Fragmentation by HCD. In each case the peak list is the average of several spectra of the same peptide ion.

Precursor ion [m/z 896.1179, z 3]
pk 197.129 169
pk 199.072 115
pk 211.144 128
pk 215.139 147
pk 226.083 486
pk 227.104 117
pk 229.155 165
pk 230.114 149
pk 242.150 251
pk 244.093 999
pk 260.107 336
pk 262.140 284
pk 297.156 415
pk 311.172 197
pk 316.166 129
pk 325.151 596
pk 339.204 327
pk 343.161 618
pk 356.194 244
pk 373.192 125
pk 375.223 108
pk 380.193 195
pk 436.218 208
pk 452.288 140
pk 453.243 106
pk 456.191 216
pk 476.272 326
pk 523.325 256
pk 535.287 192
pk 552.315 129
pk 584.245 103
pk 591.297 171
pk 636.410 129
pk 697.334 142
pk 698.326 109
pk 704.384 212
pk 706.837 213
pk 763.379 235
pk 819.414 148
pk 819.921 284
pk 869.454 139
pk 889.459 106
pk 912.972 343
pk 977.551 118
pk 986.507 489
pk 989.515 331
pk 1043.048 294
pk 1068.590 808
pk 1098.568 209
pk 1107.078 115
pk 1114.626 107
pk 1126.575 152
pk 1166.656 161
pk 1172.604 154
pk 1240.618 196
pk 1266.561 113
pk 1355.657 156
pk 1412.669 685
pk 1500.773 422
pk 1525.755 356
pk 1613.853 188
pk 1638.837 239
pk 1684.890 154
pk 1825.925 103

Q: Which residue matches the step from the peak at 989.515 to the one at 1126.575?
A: Gap: 137.060 | Match: histidine (H) | Residue mass: 137.059

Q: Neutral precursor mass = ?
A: 2685.332 Da, where the mass equals 3 times (m/z − 1.00728).

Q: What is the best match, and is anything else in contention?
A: ENVMQLFSVLLGDNHGLDIDTLDK
Confidence: 99%
Other candidates: none

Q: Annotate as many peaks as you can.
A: [(262.140, "y2"), (375.223, "y3"), (476.272, "y4"), (591.297, "y5"), (704.384, "y6"), (819.414, "y7"), (989.515, "y9"), (1126.575, "y10"), (1240.618, "y11"), (1355.657, "y12"), (1412.669, "y13"), (706.837, "y13 2+"), (1525.755, "y14"), (763.379, "y14 2+"), (1638.837, "y15"), (819.921, "y15 2+"), (869.454, "y16 2+"), (912.972, "y17 2+"), (986.507, "y18 2+"), (1043.048, "y19 2+"), (1107.078, "y20 2+"), (1172.604, "y21 2+"), (244.093, "b2"), (343.161, "b3"), (1098.568, "y20-NH3 2+"), (226.083, "b2-H2O"), (325.151, "b3-H2O"), (456.191, "b4-H2O"), (584.245, "b5-H2O"), (697.334, "b6-H2O"), (698.326, "b6-NH3"), (197.129, "int. TL-H2O"), (215.139, "int. TL"), (242.150, "int. QL"), (260.107, "int. MQ"), (373.192, "int. MQL")]